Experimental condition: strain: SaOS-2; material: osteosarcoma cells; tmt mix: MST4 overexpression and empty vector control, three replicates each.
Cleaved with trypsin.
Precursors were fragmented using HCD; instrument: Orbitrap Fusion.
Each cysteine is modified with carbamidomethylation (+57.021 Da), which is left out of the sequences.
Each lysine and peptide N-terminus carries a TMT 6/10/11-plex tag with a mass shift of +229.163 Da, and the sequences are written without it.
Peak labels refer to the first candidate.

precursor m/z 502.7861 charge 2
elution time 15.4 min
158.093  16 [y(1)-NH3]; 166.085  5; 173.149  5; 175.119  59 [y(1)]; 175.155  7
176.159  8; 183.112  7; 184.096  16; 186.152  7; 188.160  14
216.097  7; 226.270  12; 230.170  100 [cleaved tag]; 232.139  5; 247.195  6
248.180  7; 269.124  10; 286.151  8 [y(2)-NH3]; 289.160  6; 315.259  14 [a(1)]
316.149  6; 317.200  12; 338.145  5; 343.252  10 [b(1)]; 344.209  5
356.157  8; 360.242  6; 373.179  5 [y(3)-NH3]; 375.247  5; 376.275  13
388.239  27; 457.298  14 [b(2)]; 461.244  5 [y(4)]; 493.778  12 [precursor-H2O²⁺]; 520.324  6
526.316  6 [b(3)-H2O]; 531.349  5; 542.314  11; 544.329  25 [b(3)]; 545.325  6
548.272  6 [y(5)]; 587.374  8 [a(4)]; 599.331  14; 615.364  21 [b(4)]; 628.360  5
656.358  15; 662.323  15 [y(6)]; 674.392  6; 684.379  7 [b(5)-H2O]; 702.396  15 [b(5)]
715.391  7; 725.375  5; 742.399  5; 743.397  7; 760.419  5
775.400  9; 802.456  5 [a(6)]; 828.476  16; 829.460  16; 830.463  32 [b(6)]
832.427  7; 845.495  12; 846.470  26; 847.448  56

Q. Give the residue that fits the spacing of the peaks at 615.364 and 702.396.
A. The two peaks differ by 87.032; this matches serine (S), residue mass 87.032.

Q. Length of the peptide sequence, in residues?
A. 7 residues in total.

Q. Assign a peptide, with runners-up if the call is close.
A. LNSASQR, probability 0.99